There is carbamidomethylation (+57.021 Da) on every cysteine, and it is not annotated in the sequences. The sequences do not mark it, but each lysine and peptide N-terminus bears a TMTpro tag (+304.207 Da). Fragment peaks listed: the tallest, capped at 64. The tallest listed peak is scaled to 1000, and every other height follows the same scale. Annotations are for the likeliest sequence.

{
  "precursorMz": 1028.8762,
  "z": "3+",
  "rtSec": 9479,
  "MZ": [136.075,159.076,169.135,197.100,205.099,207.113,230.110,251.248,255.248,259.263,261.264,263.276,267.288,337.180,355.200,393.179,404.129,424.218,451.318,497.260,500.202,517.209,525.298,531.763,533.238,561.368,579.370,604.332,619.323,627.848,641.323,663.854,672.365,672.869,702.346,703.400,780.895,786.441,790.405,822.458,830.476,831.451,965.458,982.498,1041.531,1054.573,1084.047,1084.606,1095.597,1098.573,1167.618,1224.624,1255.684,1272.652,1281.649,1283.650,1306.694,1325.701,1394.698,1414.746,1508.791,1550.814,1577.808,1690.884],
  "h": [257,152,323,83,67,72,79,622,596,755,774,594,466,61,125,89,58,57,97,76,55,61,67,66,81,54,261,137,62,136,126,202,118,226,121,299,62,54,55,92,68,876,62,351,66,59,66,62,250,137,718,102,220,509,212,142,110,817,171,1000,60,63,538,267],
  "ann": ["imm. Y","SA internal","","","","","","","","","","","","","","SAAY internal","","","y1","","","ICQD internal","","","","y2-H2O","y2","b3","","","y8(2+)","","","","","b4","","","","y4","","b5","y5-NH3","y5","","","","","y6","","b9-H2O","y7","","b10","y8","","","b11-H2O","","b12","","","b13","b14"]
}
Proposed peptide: SPDVQPVSASAAYILGEICQDQK (99%)
Molecular formula: C122[13C]14H220N30[15N]4O44S; Mass error: -0.9 ppm; Bond coverage: 14 of 22; From protein: Ras GTPase-activating protein 2 (Rasa2, A0A8C2LKN9); Organism: Cricetulus griseus

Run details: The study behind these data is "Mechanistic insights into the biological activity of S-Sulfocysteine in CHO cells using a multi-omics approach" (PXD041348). The sample comes from Cricetulus griseus. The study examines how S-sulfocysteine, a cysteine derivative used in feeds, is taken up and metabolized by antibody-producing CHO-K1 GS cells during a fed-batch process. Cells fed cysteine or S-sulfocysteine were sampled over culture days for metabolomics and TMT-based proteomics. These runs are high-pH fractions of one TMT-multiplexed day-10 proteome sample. The protein sample was treated with trypsin for digestion. Data acquired on timsTOF Pro.